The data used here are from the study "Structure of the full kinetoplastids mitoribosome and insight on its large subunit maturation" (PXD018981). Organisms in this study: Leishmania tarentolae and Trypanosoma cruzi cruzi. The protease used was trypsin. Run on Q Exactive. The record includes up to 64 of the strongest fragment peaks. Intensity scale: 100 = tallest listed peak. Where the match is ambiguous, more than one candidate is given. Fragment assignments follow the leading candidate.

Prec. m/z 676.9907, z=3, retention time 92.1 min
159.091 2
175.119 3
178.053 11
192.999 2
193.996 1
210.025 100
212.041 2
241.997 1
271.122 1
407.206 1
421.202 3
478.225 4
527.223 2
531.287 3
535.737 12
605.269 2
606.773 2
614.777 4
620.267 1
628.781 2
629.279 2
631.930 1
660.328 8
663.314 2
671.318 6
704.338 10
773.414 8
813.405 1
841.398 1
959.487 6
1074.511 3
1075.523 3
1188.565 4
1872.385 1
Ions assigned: 175.119 is y(1) | 531.287 is y(4) | 660.328 is y(5) | 773.414 is y(6) | 959.487 is y(7) | 1074.511 is y(8) | 1188.565 is y(9) | 663.314 is y(10)++ | 605.269 is b(5) | 704.338 is b(6) | 841.398 is b(7) | 421.202 is b(7)++ | 478.225 is b(8)++ | 535.737 is b(9)++ | 628.781 is b(10)++ | 271.122 is b(2)-NH3 | 527.223 is b(9)-NH3++ | 620.267 is b(10)-NH3++ | 813.405 is a(7) | 671.318 is precursor-NH3+++ | 159.091 is immonium W | 629.279 is b(10)++ isotope | 1075.523 is y(8) isotope
Peptide: MRSETVHNDWIEENLR (confidence 99%)
Mods: none; Error: +1.0 ppm; Explained intensity: 42%; Backbone bonds with an ion: 9 of 15; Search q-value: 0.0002; Measured neutral mass: 2027.950 Da; Stretches of unproven order: M1-T5, E13-L15